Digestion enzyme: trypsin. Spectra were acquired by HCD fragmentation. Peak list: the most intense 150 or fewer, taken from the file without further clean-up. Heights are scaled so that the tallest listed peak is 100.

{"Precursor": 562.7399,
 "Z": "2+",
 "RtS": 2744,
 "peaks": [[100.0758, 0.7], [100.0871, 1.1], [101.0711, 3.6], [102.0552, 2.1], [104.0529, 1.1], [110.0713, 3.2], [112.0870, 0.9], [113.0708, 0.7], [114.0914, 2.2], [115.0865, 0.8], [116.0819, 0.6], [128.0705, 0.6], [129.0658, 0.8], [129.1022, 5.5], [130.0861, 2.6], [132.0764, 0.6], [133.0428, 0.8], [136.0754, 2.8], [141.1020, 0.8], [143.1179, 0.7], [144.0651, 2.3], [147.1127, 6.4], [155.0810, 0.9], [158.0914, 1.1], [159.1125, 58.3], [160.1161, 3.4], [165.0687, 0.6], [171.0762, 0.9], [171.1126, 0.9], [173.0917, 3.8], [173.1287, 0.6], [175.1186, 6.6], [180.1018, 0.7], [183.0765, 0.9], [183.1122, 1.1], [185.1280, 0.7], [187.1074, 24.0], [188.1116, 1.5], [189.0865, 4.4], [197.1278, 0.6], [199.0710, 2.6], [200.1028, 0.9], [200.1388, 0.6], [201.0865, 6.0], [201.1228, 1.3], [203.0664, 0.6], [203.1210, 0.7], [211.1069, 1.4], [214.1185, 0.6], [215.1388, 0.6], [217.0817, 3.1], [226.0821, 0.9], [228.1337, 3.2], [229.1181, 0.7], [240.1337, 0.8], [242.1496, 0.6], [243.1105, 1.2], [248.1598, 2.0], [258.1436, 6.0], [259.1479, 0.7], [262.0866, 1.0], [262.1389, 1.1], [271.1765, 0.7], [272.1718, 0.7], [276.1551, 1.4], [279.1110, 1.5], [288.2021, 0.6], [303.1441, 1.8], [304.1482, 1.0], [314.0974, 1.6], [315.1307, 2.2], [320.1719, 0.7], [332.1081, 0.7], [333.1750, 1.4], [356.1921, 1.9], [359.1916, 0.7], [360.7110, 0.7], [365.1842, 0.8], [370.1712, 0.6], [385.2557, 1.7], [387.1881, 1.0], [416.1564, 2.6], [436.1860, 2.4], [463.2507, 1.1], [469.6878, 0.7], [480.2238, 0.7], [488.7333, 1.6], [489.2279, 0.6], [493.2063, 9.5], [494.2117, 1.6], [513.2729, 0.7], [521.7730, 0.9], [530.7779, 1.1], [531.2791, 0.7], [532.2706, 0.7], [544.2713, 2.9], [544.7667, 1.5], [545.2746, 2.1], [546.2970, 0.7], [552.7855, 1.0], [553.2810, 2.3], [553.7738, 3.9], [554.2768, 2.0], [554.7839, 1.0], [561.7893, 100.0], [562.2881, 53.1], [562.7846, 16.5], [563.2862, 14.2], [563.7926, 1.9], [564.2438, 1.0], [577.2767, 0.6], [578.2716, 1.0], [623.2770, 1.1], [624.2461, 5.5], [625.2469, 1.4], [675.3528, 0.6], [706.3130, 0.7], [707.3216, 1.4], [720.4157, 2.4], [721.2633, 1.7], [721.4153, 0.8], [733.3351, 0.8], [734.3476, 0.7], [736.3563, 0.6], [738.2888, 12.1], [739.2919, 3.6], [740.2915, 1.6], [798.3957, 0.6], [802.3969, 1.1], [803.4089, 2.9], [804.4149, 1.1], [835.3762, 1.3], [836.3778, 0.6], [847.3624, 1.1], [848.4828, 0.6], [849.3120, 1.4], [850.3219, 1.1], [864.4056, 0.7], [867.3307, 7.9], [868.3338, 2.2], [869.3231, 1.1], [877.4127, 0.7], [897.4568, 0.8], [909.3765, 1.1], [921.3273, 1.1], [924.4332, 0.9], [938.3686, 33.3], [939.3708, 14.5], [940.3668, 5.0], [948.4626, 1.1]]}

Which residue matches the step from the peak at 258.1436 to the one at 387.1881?
The difference is 129.0445, which corresponds to glutamate (E), residue mass 129.0426.

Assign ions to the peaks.
y(1) 147.11; y(2) 276.16; y(3) 436.19; y(4) 493.21; y(5) 624.25; y(6) 738.29; y(7) 867.33; y(8) 938.37; y(8) 2+ 469.69; b(2) 187.11; b(3) 258.14; b(4) 387.19; y(1)-H2O 129.10; y(1)-NH3 130.09; y(6)-NH3 721.26; b(3)-H2O 240.13; a(2) 159.11; a(4) 359.19; internal VA-CO 143.12; internal VA 171.11; internal AE-CO 173.09; internal AE-H2O 183.08; internal AE 201.09; internal AEN 315.13; E immonium 102.06; M immonium 104.05; C(cam) immonium 133.04; a(2) isotope 160.12; b(2) isotope 188.11; b(3) isotope 259.15; y(4) isotope 494.21; y(5) isotope 625.25; y(6) isotope 739.29; y(6) 2nd isotope 740.29; y(7) isotope 868.33; y(8) isotope 939.37; y(8) 2nd isotope 940.37

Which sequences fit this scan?
SVAENMGC(cam)EK
Posterior probability: 99%
Runners-up: none

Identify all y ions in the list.
y1, y2, y3, y4, y5, y6, y7 and y8.

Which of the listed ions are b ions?
b2, b3 and b4.